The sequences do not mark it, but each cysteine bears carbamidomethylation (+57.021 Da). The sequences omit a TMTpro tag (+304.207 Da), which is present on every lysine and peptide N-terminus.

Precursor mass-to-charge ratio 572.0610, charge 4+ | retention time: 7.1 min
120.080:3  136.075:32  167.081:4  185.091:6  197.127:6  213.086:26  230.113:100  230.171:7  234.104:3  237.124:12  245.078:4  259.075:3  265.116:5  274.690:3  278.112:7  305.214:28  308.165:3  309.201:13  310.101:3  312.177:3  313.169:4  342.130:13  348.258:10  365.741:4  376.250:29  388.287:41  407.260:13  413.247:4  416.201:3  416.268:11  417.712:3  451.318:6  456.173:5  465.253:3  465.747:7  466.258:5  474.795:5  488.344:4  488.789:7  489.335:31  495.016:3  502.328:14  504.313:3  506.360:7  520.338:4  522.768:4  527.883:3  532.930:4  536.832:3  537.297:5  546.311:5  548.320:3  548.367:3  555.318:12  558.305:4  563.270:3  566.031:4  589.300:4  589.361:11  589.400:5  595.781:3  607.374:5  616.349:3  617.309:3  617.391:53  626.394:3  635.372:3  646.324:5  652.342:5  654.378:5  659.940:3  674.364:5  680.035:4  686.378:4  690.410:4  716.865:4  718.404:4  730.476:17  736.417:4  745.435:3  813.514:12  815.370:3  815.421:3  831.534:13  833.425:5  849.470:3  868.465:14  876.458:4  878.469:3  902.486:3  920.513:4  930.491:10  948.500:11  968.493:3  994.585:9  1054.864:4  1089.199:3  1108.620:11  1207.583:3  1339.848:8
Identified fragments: y2 (230.11), y8(2+) (589.30), y9(2+) (646.32), b1 (376.25), b2 (489.34), b3 (617.39), b4 (730.48), b6 (994.59), b7 (1108.62), y2-NH3 (213.09), y6-NH3 (948.50), b5-H2O (813.51), a1 (348.26), a3 (589.40), internal-TY-CO (237.12), internal-DE (245.08), internal-TY (265.12), internal-YN (278.11), internal-PDE (342.13), internal-NPDE (456.17), internal-SK-H2O (502.33), internal-SK (520.34), internal-SSK-H2O (589.36), internal-SSK (607.37), internal-ESSK (736.42), imm. Y (136.08), intact tag (305.21)
Likeliest peptide: AIQLTYNPDESSKPN, probability 0.99
Modifications: only the fixed ones
Formula: C88[13C]14H163N21[15N]4O33
Monoisotopic mass: 2284.2196 Da
Precursor mass error: -2.1 ppm
Explained intensity: 55%
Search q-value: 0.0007
Precursor neutral mass: 2284.215 Da
Order not shown by the fragments: T5-Y6, P8-K13, P14-N15

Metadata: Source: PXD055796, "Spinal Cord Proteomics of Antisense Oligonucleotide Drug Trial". Sample species: Homo sapiens. Recorded for this sample: run type: fraction series; material: spinal cord tissue; extract: high-pH reversed-phase peptide fraction; fraction: 87. Protein cleavage by trypsin. Recorded with HCD fragmentation (instrument: Orbitrap Astral).